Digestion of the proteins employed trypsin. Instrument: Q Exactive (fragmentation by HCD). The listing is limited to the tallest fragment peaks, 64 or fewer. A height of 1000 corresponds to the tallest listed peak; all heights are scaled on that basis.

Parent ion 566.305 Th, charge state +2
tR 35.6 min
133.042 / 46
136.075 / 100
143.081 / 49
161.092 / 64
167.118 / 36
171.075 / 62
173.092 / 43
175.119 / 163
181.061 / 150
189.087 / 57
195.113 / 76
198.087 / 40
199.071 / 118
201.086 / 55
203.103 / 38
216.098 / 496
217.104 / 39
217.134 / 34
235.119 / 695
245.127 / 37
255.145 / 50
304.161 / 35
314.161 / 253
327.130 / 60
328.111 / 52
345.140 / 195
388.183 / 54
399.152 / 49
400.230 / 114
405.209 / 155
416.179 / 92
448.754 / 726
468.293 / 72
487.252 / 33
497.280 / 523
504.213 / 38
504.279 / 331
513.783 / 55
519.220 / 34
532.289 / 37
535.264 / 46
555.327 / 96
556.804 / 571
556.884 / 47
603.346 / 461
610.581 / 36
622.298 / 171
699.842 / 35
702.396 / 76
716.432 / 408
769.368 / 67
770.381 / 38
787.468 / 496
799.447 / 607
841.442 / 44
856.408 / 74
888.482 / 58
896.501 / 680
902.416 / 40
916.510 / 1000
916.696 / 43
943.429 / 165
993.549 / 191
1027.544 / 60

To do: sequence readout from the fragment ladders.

The precursor appears at m/z 566.305 with charge 2+; its neutral mass is 1130.595 Da.

y ions: C-terminus first, starting mass water plus a proton (19.018):
y1 175.119: +156.101 = R
y2 304.161: +129.042 = E
y3 405.209: +101.048 = T
y4 504.279: +99.070 = V
y5 603.346: +99.067 = V
y6 716.432: +113.086 = L/I
y7 787.468: +71.036 = A
y8 916.510: +129.042 = E
Spacing between the final y ion and MH+: 215.09 = maybe N + T, or Q + S; order not shown

b series, N-terminal residue first, counted from a proton (1.007):
b2 216.098: +215.091 = maybe N + T, or Q + S; order not shown
b3 345.140: +129.042 = E
b4 416.179: +71.039 = A

These singly charged ions give only part of the sequence: [gap 215.091]EALVVTER. Leu and Ile weigh the same, so both are written L.

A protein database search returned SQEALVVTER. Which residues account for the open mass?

215.091 = SQ (calculated 215.091)
Peptide mass: 1130.593 Da (calculated).

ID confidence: 99%
Ions assigned:
916.510 y8
787.468 y7
216.098 b2
603.346 y5
716.432 y6
504.279 y4
345.140 b3
175.119 y1
405.209 y3
199.071 b2-NH3
416.179 b4
327.130 b3-H2O
1027.544 y9-NH3
513.783 y9-H2O++
201.086 internal EA
388.183 y3-NH3
328.111 b3-NH3
399.152 b4-NH3
173.092 internal EA-CO
198.087 b2-H2O
217.104 b2 M+1
304.161 y2
487.252 y4-NH3